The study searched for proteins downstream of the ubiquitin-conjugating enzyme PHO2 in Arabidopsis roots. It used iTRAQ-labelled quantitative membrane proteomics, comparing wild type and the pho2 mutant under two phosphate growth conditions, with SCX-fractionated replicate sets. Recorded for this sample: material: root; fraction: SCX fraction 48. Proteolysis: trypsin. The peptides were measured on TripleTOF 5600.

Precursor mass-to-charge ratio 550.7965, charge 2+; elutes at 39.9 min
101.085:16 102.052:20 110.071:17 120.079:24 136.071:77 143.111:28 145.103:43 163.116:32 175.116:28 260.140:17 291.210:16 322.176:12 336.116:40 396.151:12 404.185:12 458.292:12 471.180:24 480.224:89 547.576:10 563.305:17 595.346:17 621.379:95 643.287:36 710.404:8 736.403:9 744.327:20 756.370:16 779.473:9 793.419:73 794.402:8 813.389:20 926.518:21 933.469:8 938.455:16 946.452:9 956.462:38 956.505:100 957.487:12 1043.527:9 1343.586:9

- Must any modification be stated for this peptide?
  Yes, report an iTRAQ 4-plex tag on the N-terminus.

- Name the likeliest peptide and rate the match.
  #1 (+144.10)-YGDYIGIR	99%

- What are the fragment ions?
  y1 (175.116) | y5 (621.379) | y6 (736.403) | y7 (793.419) | b3 (480.224) | b4 (643.287) | b5 (756.370) | b6 (813.389)

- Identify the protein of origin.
  PLAT domain-containing protein 2 (PLAT2, Q9SIE7), residues 59 to 66; number of other genes with the same peptide: 1.

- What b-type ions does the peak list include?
  b3, b4, b5 and b6.

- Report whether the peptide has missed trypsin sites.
  There are none.